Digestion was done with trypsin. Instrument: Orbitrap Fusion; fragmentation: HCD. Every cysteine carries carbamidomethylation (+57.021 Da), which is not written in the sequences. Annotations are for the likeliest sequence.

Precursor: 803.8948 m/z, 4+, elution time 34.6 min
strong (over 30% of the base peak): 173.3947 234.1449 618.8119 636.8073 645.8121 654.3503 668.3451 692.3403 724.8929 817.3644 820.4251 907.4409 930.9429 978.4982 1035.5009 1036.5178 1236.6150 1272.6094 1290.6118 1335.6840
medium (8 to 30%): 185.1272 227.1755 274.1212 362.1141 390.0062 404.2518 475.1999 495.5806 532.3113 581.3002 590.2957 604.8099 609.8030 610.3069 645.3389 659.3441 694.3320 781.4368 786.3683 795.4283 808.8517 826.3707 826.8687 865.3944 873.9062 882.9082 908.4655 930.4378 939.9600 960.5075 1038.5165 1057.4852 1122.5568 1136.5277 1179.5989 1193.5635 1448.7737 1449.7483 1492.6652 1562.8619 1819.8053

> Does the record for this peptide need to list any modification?
No, none.

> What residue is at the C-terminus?
It is lysine (K).

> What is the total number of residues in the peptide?
Residue count: 34.

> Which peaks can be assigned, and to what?
234.1449 [y2 +SK], 404.2518 [y4 +GI], 532.3113 [y6 +GA], 692.3403 [y7 +C], 907.4409 [y9 +SQ], 1035.5009 [y11 +GA], 1136.5277 [y12 +T], 1193.5635 [y13 +G], 1290.6118 [y14 +P], 645.8121 [y14(2+)], 826.3707 [y17(2+) +CSN], 882.9082 [y18(2+) +I], 185.1272 [b2 +AL], 1122.5568 [b12], 1179.5989 [b13 +G], 590.2957 [b13(2+)], 1236.6150 [b14 +G], 618.8119 [b14(2+)], 1335.6840 [b15 +V], 668.3451 [b15(2+)], 1448.7737 [b16 +L], 724.8929 [b16(2+)], 781.4368 [b17(2+) +I], 1272.6094 [y14-H2O], 636.8073 [y14-H2O(2+)], 817.3644 [y17-H2O(2+)], 873.9062 [y18-H2O(2+)], 930.4378 [y19-H2O(2+)], 930.9429 [y19-NH3(2+)], 960.5075 [b10-H2O], 581.3002 [b13-H2O(2+)], 609.8030 [b14-H2O(2+)], 659.3441 [b15-H2O(2+)], 227.1755 [internal-LL], 274.1212 [internal-WS], 362.1141 [internal-CSN], 475.1999 [internal-ICSN], 610.3069 [b14-H2O(2+) 13C], 826.8687 [y17(2+) 13C]

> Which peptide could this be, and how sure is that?
ALLAAHGWSAGSGGVLICSNPGTGASQCGAGISK
Confidence: 0.99
Could also be: none

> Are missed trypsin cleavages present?
No, none.

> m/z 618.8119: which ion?
That peak, m/z 618.8119, is b14(2+): the first 14 residues (ALLAAHGWSAGSGG), charge 2+.

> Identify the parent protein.
Bacterial extracellular solute-binding protein (FEAC_02050, A0A0D8FX36), residues 407 to 440.

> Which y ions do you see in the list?
y2, y4, y6, y7, y9, y11, y12, y13, y14, y17 and y18.